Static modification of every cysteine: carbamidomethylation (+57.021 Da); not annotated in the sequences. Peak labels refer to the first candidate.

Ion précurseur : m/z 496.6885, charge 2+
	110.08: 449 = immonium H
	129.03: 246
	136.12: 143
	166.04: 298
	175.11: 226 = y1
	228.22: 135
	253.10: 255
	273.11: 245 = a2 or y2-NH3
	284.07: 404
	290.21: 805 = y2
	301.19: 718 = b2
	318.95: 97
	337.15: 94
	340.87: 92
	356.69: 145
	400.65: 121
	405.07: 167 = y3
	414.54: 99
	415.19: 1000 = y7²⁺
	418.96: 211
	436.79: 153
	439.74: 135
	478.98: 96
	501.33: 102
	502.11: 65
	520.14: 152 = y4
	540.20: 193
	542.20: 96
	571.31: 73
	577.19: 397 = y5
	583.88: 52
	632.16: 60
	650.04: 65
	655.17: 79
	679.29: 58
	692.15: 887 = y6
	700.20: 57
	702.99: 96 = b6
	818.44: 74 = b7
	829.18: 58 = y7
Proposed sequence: YHDGDDDR (prob. 99%)
Modified residues: none
Formula: C39H53N13O18
Error: -0.7 ppm
Bond coverage: 7 of 7
Neutral mass: 991.362 Da

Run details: Cleavage enzyme: trypsin. MS used: Orbitrap Fusion Lumos. Expect fragment mass errors of up to 0.5 m/z.